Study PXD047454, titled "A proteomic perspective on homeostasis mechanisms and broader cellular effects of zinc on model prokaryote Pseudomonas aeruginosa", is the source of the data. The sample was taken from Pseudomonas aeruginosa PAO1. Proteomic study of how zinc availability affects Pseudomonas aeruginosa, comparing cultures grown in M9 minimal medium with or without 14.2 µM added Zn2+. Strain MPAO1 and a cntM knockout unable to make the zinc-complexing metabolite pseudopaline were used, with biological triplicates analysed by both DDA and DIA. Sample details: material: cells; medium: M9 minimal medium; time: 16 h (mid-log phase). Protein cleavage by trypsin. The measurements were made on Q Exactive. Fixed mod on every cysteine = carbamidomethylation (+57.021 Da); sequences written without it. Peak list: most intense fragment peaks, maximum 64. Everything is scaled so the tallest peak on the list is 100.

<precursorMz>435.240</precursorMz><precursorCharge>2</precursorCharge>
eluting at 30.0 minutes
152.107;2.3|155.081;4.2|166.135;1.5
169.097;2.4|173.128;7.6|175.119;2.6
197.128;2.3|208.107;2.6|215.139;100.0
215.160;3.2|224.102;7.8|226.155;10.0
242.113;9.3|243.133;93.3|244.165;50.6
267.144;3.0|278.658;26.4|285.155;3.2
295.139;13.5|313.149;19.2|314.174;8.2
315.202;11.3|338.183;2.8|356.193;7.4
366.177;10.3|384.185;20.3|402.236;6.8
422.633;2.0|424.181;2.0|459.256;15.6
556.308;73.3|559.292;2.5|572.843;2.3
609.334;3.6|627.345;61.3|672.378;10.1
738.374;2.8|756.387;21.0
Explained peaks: y(2) at 244.165; y(3) at 315.202; y(4) at 402.236; y(5) at 459.256; y(6) at 556.308; y(6)++ at 278.658; y(7) at 627.345; y(8) at 756.387; b(2) at 243.133; b(3) at 314.174; y(2)-H2O at 226.155; y(7)-H2O at 609.334; y(8)-H2O at 738.374; a(2) at 215.139; internal PG at 155.081; internal AP at 169.097; internal PGS-H2O at 224.102; internal PGS at 242.113; internal APGS at 313.149
Call: LEAPGSAPK (prob. 99%)
Modified residues: none
Elemental formula: C38H64N10O13
Calculated mass: 868.4654 Da
Species: Pseudomonas aeruginosa